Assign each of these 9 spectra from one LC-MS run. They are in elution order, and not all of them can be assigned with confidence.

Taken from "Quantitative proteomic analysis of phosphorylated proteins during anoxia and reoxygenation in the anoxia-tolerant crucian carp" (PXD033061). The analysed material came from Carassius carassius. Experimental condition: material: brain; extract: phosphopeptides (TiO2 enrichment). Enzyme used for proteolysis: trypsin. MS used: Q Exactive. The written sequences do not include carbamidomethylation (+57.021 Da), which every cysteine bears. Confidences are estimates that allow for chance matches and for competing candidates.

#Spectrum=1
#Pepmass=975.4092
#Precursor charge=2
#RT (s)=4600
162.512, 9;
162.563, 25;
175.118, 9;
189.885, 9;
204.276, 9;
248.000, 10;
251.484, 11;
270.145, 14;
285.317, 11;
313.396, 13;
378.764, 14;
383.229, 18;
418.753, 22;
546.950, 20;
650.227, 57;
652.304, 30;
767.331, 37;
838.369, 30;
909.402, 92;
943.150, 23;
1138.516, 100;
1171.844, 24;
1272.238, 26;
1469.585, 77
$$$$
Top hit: SLS[Phospho]IDSETQAADEGYQR
Confidence: 40%
Also possible: S[Phospho]LSIDSETQAADEGYQR (30%); SLSIDS[Phospho]ETQAADEGYQR (25%)
Measured neutral mass: 1948.804 Da
Fragment annotation for the first candidate:
y(1) 175.118
b(3)-98 270.145
b(4)-98 383.229
y(5) 652.304
y(6) 767.331
y(7) 838.369
y(8) 909.402
y(10) 1138.516
y(13) 1469.585

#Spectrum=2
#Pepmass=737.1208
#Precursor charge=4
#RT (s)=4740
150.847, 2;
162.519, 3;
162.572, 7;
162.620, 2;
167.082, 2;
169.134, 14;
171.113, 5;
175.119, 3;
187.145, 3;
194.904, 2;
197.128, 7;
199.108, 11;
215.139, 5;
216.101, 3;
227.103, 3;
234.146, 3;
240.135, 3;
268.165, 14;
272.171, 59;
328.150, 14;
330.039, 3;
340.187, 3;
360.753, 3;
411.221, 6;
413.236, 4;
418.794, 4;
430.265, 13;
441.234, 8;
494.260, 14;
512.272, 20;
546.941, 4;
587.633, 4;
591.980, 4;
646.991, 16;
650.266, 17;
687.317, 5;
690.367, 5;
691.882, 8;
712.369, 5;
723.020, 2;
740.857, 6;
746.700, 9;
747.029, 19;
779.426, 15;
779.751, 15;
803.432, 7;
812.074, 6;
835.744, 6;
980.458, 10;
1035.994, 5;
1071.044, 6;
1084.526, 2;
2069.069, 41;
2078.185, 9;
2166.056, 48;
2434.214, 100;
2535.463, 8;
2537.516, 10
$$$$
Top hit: TPELAPVAPSATDSKPVSEFRPAS[Phospho]PVSK
Confidence: 75%
Also possible: TPELAPVAPSATDSKPVS[Phospho]EFRPASPVSK (15%)
Measured neutral mass: 2944.454 Da
Fragment annotation for the first candidate:
internal PV-28 169.134
a(2) 171.113
internal PV 197.128
b(2) 199.108
internal PE 227.103
y(2) 234.146
internal APV 268.165
b(3) 328.150
internal PEL 340.187
internal PELA 411.221
y(4)-17 413.236
y(4) 430.265
b(4) 441.234
b(5)-18 494.260
b(5) 512.272
y(13)-98^2 691.882
y(20)^3 723.020
y(13)^2 740.857
y(21)^3 746.700
y(21)^3 M+1 747.029
b(8) 779.426
y(23)^3 812.074
y(24)^3 835.744
y(20)-98 2069.069
y(23) 2434.214

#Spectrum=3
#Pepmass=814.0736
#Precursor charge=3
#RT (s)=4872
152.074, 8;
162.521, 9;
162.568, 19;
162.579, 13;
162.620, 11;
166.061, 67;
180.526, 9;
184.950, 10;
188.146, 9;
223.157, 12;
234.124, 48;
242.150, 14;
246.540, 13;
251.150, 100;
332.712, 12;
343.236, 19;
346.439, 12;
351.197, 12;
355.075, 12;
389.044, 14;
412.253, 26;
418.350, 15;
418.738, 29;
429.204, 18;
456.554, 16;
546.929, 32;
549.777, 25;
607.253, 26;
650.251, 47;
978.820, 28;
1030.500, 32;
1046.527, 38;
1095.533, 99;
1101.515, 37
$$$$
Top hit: IHPM[Oxidation]AYQLQLQAASSFKS[Phospho]PVK
Confidence: 85%
Also possible: anything else (15%)
Precursor error: -1.3 ppm
Explained intensity: 42%
Bond coverage: 5 of 20
Measured neutral mass: 2439.199 Da
Fragment annotation:
a(2) 223.157
internal QL 242.150
b(2) 251.150
y(3) 343.236
y(4)-98 412.253
b(7)^2 429.204
b(9)^2 549.777
internal PM[Oxidation]AYQ 607.253
y(9) 1030.500
y(19)^2 1095.533

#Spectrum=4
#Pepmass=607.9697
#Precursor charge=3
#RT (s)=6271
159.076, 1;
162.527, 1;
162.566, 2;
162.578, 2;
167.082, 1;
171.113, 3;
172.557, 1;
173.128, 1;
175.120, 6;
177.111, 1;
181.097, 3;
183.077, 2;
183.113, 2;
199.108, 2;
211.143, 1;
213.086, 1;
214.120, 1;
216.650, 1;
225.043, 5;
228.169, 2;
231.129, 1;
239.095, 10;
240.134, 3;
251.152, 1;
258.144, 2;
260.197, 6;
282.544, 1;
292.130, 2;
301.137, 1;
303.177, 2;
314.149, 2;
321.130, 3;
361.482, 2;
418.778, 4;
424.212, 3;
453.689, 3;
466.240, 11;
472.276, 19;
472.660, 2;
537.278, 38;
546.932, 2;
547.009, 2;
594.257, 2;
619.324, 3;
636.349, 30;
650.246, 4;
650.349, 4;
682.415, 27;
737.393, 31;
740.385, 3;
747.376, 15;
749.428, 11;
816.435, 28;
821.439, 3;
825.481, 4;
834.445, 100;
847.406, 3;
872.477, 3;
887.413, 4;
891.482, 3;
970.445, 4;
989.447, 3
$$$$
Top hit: KVPSFT[Phospho]FTPTVAYQR
Confidence: 50%
Also possible: KVPS[Phospho]FTFTPTVAYQR (40%); KVPSFTFT[Phospho]PTVAYQR (10%)
Measured neutral mass: 1820.887 Da
Fragment annotation for the first candidate:
internal VA 171.113
y(1) 175.120
internal TP-18 181.097
internal TP 199.108
b(2)-17 211.143
b(2) 228.169
internal YQ 292.130
y(2) 303.177
y(3) 466.240
y(4) 537.278
y(5)-17 619.324
y(5) 636.349
y(6) 737.393
y(7)-18 816.435
y(7) 834.445
y(14)^2 847.406
b(7) 887.413
b(8)-18 970.445

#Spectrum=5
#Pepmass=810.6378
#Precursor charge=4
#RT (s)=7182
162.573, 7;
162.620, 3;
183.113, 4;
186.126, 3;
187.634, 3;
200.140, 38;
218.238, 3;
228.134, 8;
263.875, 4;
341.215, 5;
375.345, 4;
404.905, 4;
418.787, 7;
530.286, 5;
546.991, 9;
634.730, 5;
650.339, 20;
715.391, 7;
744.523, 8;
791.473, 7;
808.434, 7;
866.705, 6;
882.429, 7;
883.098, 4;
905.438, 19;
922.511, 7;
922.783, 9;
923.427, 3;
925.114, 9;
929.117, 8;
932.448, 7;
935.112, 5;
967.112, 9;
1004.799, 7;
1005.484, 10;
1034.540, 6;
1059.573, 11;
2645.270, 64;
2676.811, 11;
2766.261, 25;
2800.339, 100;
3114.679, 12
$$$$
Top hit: NLLSS[Phospho]PEGEDKATSDADLKEHMVGIIFSR
Confidence: 60%
Also possible: NLLS[Phospho]SPEGEDKATSDADLKEHMVGIIFSR (15%); NLLSSPEGEDKATS[Phospho]DADLKEHMVGIIFSR (10%); NLLSSPEGEDKAT[Phospho]SDADLKEHMVGIIFSR (5%)
Measured neutral mass: 3238.522 Da
Fragment annotation for the first candidate:
a(2) 200.140
b(2) 228.134
b(3) 341.215
y(9)^2 530.286
y(11)-17^2 650.339
y(12)^2 715.391
y(7) 791.473
y(14)^2 808.434
y(24)^3 882.429
y(8) 922.511
y(26)^3 967.112
y(27)^3 1004.799
y(9) 1059.573
y(24) 2645.270

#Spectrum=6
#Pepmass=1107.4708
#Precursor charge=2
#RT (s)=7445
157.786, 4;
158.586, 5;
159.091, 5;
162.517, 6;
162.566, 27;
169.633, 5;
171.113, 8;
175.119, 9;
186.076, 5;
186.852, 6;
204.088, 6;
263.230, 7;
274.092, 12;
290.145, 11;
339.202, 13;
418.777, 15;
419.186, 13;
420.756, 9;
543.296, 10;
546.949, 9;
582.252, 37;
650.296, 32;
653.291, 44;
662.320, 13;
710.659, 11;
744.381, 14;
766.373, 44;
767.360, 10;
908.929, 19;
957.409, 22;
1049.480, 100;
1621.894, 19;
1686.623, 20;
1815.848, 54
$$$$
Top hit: GGWPLQQCS[Phospho]APADLAYEDR
Confidence: 90%
Precursor error: +1.0 ppm
Explained intensity: 57%
Bond coverage: 8 of 18
Measured neutral mass: 2212.927 Da
Fragment annotation:
immonium W 159.091
y(1) 175.119
y(2) 290.145
internal PLQ 339.202
y(3) 419.186
y(4) 582.252
y(5) 653.291
y(6) 766.373
y(16)^2 957.409
y(9) 1049.480
y(16)-98 1815.848

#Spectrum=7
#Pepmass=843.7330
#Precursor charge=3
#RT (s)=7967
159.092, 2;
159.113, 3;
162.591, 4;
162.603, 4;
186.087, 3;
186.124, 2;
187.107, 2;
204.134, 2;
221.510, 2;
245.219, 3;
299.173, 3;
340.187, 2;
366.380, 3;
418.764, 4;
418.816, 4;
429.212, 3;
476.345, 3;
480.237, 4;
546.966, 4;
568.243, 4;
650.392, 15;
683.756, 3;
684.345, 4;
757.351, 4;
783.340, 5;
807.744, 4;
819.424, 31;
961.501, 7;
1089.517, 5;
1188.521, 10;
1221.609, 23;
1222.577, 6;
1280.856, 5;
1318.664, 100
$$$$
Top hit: GQLLKTWCGS[Phospho]PPYAAPELFEGK
Confidence: 65%
Also possible: GQLLKT[Phospho]WCGSPPYAAPELFEGK (25%)
Measured neutral mass: 2528.177 Da
Fragment annotation for the first candidate:
immonium W 159.092
b(2) 186.087
y(2)-18 186.124
y(2)-17 187.107
y(2) 204.134
b(3) 299.173
internal PEL 340.187
internal PPYA 429.212
y(4) 480.237
y(7) 819.424
y(9) 961.501
y(11) 1221.609
y(12) 1318.664

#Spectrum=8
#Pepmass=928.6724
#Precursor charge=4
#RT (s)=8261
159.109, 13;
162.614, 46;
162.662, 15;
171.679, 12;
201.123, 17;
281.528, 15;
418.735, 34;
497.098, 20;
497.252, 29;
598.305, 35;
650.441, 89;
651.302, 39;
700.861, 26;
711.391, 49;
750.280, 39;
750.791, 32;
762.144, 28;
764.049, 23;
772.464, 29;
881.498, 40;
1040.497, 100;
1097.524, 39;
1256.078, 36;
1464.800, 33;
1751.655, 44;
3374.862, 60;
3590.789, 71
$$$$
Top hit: ETKYEPFCFSDDLGSNNSGYYDLQAVLTHQGR
Confidence: 60%
Also possible: anything else (40%)
Measured neutral mass: 3710.660 Da
Fragment annotation:
y(4) 497.252
y(5) 598.305
b(5) 651.302
y(12)^2 700.861
y(6) 711.391
y(8) 881.498
y(19)^2 1040.497

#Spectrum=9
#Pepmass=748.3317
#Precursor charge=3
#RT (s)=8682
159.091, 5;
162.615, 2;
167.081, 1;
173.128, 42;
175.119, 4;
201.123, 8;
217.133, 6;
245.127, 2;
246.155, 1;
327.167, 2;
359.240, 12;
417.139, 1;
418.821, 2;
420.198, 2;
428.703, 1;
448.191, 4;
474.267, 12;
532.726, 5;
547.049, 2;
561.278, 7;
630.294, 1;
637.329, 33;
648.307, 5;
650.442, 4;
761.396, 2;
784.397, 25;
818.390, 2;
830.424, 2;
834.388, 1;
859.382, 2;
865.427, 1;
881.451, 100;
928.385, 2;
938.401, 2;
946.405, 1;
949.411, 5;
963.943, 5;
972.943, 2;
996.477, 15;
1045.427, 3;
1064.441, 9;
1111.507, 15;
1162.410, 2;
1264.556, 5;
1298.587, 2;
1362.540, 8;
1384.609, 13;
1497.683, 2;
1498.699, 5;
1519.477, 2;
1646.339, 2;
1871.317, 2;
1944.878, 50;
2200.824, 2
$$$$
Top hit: SLGS[Phospho]PSHLSWDDPFYDIAR
Confidence: 90%
Also possible: SLGSPS[Phospho]HLSWDDPFYDIAR (5%)
Precursor error: +0.0 ppm
Explained intensity: 82%
Bond coverage: 12 of 18
Measured neutral mass: 2241.973 Da
Fragment annotation for the first candidate:
immonium W 159.091
a(2) 173.128
y(1) 175.119
b(2) 201.123
internal PF-28 217.133
internal PF 245.127
y(2) 246.155
b(4)-98 327.167
y(3) 359.240
internal WDD 417.139
y(4) 474.267
y(5) 637.329
b(7)-98 648.307
b(8)-98 761.396
y(6) 784.397
y(7) 881.451
b(9)-18 928.385
b(9) 946.405
y(17)-98^2 972.943
y(8) 996.477
y(9) 1111.507
b(12)-98 1264.556
b(12) 1362.540
y(11) 1384.609
y(17)-98 1944.878